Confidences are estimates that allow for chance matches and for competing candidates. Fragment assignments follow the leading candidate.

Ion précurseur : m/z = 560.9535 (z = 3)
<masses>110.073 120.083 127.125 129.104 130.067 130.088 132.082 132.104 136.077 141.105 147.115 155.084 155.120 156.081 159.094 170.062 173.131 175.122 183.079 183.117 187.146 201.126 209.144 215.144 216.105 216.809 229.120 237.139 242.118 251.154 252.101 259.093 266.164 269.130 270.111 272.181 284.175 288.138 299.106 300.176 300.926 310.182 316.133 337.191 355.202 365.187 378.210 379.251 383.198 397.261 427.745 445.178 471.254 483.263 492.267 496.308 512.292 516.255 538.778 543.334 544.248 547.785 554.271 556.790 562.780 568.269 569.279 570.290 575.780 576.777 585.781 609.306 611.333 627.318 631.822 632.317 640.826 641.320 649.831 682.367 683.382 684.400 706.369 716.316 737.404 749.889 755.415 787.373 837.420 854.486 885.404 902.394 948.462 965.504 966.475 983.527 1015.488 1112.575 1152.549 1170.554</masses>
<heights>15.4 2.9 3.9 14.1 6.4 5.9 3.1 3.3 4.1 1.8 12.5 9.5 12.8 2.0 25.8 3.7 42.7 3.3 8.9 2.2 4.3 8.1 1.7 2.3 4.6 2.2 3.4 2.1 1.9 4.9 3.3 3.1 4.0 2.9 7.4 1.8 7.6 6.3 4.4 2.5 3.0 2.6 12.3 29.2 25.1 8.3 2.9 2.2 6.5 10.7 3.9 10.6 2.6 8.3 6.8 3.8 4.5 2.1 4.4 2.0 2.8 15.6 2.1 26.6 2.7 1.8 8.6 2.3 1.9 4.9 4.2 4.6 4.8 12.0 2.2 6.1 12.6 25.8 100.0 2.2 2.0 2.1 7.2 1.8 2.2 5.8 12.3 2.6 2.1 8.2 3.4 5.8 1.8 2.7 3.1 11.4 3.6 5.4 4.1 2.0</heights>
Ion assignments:
  147.115 y_1
  284.175 y_2
  397.261 y_3
  512.292 y_4
  627.318 y_5
  755.415 y_6
  378.210 y_6^2
  854.486 y_7
  427.745 y_7^2
  983.527 y_8
  492.267 y_8^2
  1112.575 y_9
  556.790 y_9^2
  649.831 y_10^2
  706.369 y_11^2
  471.254 y_11^3
  749.889 y_12^2
  183.079 b_2
  270.111 b_3
  383.198 b_4
  569.279 b_5
  129.104 y_1-H2O
  130.088 y_1-NH3
  266.164 y_2-H2O
  379.251 y_3-H2O
  609.306 y_5-H2O
  737.404 y_6-H2O
  483.263 y_8-H2O^2
  547.785 y_9-H2O^2
  640.826 y_10-H2O^2
  641.320 y_10-NH3^2
  252.101 b_3-H2O
  365.187 b_4-H2O
  576.777 b_10-NH3^2
  155.084 a_2
  242.118 a_3
  355.202 a_4
  173.131 int(SI-CO)
  183.117 int(SI-H2O)
  201.126 int(SI)
  229.120 int(EV)
  251.154 int(LH)
  259.093 int(EE)
  272.181 int(IW-CO)
  288.138 int(WE-CO)
  300.176 int(IW)
  316.133 int(WE)
  445.178 int(WEE)
  516.255 int(SIWE)
  544.248 int(WEEV)
  110.073 imm. H
  159.094 imm. W
Plausible peptides:
* [-17.0265]-QASIWEEVKDDLHK (prob. 99%)
Mods: cyclisation to pyroglutamate on the N-terminus
Formula: C75H113N19O25
Theoretical neutral mass: 1679.8155 Da
Mass error: +13.8 ppm
Cleavages seen: 12 of 13
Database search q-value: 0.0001
Precursor neutral mass: 1679.839 Da

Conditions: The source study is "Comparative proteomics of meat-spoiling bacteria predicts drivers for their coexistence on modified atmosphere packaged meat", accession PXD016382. Experimental condition: material: bacterial cells; medium: meat simulation medium; time: exponential growth phase. Cleaved with trypsin. Instrument used: Q Exactive HF-X. Fragmentation used: HCD.